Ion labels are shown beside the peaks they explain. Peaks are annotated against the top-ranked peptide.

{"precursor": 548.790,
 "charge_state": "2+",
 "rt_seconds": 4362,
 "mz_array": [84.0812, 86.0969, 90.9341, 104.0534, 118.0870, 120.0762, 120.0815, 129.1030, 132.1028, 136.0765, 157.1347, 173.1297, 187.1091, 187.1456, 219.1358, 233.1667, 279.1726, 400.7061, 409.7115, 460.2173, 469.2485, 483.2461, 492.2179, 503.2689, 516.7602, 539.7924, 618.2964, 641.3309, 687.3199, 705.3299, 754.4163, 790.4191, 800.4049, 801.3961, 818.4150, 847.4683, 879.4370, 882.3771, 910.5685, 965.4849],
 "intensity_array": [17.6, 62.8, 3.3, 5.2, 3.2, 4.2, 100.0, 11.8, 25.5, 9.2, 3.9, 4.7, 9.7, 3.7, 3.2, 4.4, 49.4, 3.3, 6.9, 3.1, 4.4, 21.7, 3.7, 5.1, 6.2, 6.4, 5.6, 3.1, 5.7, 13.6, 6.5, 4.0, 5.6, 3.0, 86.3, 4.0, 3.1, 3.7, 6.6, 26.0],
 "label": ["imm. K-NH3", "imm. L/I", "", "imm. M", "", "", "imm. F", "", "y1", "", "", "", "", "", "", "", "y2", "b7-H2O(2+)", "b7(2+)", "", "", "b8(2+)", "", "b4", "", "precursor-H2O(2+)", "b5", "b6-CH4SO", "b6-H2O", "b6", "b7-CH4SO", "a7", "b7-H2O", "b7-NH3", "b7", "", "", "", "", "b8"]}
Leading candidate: KM[+15.9949]NIDSIFI - 99%
Modified residues: oxidation on M2; Bonds covered: 5 of 8; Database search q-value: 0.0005; Protein match: Intermembrane lipid transfer protein VPS13A (VPS13A, Q96RL7); Position in protein: 1723-1731; Protein's organism: Homo sapiens; Order not fixed by the main ion series: K1-I4

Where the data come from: The sample under study is from Homo sapiens. The sample: run type: fraction series; strain: SK-N-MC expressing HLA-A*02:01; material: cells; health: Ewing sarcoma; treatment: interferon gamma; dose: 100 IU/mL; time: 24 h; extract: HLA class I peptides (bb7.2 immunoprecipitation); fraction: 4. The samples were not digested with a protease. Recorded with HCD fragmentation (instrument: Orbitrap Fusion).